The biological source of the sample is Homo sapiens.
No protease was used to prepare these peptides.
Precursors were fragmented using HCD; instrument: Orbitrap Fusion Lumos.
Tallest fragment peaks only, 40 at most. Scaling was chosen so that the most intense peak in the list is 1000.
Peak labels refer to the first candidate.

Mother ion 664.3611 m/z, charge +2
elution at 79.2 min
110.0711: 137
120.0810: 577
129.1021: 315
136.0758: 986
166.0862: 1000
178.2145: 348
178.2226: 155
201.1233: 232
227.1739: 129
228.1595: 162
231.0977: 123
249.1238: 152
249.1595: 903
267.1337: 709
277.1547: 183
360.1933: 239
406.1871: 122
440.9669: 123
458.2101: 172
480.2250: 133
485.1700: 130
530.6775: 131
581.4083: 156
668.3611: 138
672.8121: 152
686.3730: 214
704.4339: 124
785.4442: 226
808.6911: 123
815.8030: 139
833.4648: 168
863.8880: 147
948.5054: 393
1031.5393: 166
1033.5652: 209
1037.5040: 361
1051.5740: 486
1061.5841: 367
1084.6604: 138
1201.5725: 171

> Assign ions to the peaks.
166.0862 (y1) | 267.1337 (y2) | 1051.5740 (y9) | 277.1547 (b2) | 704.4339 (b6) | 948.5054 (b8) | 1061.5841 (b9) | 249.1238 (y2-H2O) | 1033.5652 (y9-H2O) | 360.1933 (b3-H2O) | 249.1595 (a2) | 201.1233 (int TV) | 120.0810 (F immonium) | 136.0758 (Y immonium)

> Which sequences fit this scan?
IYTVKVEDLTF (confidence 99%)

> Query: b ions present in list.
b2, b6, b8 and b9.

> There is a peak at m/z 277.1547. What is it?
m/z 277.1547 represents b2, namely the first 2 residues (IY), charge 1+.